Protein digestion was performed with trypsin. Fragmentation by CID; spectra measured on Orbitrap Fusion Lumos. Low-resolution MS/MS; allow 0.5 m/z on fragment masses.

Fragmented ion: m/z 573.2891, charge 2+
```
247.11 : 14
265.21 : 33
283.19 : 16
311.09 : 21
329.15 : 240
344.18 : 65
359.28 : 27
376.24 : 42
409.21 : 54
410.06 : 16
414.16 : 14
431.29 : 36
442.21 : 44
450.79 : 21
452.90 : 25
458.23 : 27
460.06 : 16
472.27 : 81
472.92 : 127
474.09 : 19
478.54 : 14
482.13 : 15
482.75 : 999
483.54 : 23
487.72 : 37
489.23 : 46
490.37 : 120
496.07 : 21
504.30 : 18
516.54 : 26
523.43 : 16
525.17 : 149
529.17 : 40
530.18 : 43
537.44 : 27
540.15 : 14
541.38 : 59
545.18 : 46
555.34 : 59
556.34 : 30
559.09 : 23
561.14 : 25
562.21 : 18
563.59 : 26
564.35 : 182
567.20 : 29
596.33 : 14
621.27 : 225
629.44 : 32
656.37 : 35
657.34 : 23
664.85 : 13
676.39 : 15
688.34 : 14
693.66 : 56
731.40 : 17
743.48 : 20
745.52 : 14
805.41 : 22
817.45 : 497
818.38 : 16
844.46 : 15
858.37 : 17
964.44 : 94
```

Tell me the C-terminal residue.
Tyrosine [Y].

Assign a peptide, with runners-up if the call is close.
1) (tmt)-VEYPVM(ox)Y - 0.95

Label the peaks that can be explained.
311.09: y2-H2O; 329.15: b1 or y2; 458.23: b2; 525.17: y4; 564.35: prec-H2O++; 621.27: b3; 817.45: b5; 818.38: b5 isotope; 964.44: b6

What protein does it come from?
Microsomal glutathione S-transferase 3 (Mgst3, D4ADS4), residues 107 to 113.

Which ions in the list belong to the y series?
y4.

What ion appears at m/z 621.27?
The signal at m/z 621.27 is annotated b3: the first 3 residues (VEY), charge 1+.

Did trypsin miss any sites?
No.